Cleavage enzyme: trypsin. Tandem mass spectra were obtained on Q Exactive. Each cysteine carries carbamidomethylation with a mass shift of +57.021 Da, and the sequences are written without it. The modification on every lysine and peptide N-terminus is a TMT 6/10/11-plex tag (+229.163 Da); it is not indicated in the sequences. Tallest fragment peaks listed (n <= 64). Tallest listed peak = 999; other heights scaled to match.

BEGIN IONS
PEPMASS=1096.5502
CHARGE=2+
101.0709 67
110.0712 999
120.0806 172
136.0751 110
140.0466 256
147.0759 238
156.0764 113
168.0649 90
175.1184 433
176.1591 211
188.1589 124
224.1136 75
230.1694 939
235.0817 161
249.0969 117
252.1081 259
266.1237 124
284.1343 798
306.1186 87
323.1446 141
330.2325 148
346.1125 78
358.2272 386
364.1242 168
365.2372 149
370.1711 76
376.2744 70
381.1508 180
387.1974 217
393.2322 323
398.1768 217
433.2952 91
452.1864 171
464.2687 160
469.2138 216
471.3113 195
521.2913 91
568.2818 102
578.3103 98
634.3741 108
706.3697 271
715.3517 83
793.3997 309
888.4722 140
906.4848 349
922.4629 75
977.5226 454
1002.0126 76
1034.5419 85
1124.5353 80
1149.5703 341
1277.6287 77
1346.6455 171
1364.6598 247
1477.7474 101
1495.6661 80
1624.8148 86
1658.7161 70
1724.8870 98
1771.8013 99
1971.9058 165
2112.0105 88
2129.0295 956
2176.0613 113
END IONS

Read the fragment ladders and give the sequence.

At charge 2+, a precursor m/z of 1096.5502 gives a neutral mass of 2191.086 Da.

y series | from C-terminus | start H2O + H+ (19.018):
y1 147.0759: +128.0581 = Q
y2 284.1343: +137.0584 = H
y3 398.1768: +114.0425 = N
y4 469.2138: +71.0370 = A
y5 568.2818: +99.0680 = V
y6 715.3517: +147.0699 = F
From the last y ion to the whole peptide (MH+): 1476.74 = a stretch that the mass alone does not identify

From a start of one proton (1.007), the b ions read from the N-terminal end:
b1 393.2322: +392.2249 = Y with the terminal +229.16
b2 464.2687: +71.0365 = A
b3 521.2913: +57.0226 = G
b4 578.3103: +57.0190 = G
b5 706.3697: +128.0594 = Q
b6 793.3997: +87.0300 = S
b7 906.4848: +113.0851 = L/I
b8 977.5226: +71.0378 = A
b9 1034.5419: +57.0193 = G
b10 1149.5703: +115.0284 = D
b11 1277.6287: +128.0584 = Q
b12 1364.6598: +87.0311 = S
b13 1477.7474: +113.0876 = L/I
b14 1624.8148: +147.0674 = F

Peptide match YAGGQSLAGDQSLFVANHQ; calc. mass 2191.086 Da. Caveat: nothing in these steps tells L from I.

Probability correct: 0.99
Peaks accounted for:
ion	m/z
y1	147.08
y2	284.13
y3	398.18
y4	469.21
y5	568.28
y6	715.35
b1	393.23
b2	464.27
b3	521.29
b4	578.31
b5	706.37
b6	793.40
b7	906.48
b8	977.52
b9	1034.54
b10	1149.57
b11	1277.63
b12	1364.66
b13	1477.75
b14	1624.81
y2-H2O	266.12
y3-NH3	381.15
y4-NH3	452.19
b7-H2O	888.47
b12-H2O	1346.65
a1	365.24
int. NH-CO	224.11
int. NH	252.11
int. ANH	323.14
Imm-Q	101.07
Imm-H	110.07
Imm-F	120.08
Imm-Y	136.08
whole tag	230.17